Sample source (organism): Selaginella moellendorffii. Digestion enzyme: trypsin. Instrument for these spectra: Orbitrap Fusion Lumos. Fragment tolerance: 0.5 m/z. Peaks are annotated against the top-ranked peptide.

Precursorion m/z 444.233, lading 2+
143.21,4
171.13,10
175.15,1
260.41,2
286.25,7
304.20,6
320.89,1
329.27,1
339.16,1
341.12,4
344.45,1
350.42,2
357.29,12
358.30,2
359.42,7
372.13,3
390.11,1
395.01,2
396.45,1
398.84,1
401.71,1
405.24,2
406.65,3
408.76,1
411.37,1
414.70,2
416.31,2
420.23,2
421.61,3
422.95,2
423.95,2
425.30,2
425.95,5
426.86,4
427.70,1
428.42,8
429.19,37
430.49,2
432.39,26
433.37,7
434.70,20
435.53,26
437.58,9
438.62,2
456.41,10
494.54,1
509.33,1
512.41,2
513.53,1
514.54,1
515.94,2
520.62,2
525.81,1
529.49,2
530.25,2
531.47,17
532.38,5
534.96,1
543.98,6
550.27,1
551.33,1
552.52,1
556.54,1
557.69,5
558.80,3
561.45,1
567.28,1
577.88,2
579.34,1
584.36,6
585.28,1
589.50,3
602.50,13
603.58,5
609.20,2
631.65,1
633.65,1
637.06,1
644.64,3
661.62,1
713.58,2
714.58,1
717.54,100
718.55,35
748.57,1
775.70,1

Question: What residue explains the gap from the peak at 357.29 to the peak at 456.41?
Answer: The residue matching the gap of 99.12 is valine (V), residue mass 99.07.

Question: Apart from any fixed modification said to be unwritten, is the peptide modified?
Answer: No, nothing to report.

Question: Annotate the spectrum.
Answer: 717.54 = y6 | 718.55 = y6 M+1 | 432.39 = y3 | 435.53 = precursor-H2O++ | 531.47 = y4 | 602.50 = y5 | 357.29 = b4 | 171.13 = b2 | 456.41 = b5 | 428.42 = a5 | 433.37 = y3 M+1 | 359.42 = y6++ | 304.20 = y2 | 603.58 = y5 M+1 | 532.38 = y4 M+1 | 143.21 = a2 | 713.58 = b7 | 358.30 = b4 M+1 | 714.58 = b7 M+1

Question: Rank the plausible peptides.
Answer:
1. AVDAVQER	secure

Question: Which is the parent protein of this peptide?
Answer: Uncharacterized protein (SELMODRAFT_446289, D8SQ55), residues 357 to 364.

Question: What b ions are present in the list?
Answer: b2, b4, b5 and b7.

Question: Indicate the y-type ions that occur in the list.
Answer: y2, y3, y4, y5 and y6.